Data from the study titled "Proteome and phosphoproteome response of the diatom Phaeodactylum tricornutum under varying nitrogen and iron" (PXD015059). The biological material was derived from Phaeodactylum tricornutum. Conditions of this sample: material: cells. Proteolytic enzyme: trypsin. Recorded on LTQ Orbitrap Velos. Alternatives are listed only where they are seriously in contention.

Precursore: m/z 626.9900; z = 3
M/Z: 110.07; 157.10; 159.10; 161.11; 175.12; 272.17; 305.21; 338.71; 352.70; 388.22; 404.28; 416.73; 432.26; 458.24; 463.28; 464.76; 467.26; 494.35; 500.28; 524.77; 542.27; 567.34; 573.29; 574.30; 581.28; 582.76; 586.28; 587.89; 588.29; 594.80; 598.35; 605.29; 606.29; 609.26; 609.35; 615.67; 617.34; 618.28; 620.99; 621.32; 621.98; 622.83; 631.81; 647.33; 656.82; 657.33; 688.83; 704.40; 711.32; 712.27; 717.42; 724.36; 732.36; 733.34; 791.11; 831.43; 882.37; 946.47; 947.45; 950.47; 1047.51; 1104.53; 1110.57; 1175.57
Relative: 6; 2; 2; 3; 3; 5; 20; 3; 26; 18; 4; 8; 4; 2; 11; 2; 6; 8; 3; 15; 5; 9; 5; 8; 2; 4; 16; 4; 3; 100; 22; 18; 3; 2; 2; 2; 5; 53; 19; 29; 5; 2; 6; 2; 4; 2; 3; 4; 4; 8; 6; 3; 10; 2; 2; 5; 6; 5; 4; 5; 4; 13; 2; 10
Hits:
#1 (+304.21)-VYHAGTDVDNAGVTR, 99%
Modifications: an iTRAQ 8-plex tag on the N-terminus; Precursor mass error: -3.0 ppm; Intensity explained: 40%; Bonds covered: 12 of 14; Protein match: Phosphoribosylformylglycinamidine cyclo-ligase (PHATRDRAFT_47067, B7G2B9); Position in protein: 629-643; Organism: Phaeodactylum tricornutum
Marked peaks: 175.12 y(1)+, 432.26 y(4)+, 617.34 y(6)+, 732.36 y(7)+, 831.43 y(8)+, 946.47 y(9)+, 1047.51 y(10)+, 1104.53 y(11)+, 1175.57 y(12)+, 588.29 y(12)++, 656.82 y(13)++, 404.28 b(1)+, 567.34 b(2)+, 704.40 b(3)+, 352.70 b(3)++, 388.22 b(4)++, 416.73 b(5)++, 467.26 b(6)++, 524.77 b(7)++, 574.30 b(8)++, 631.81 b(9)++, 688.83 b(10)++, 724.36 b(11)++, 620.99 p-H2O+++, 621.32 p-NH3+++, 110.07 immonium H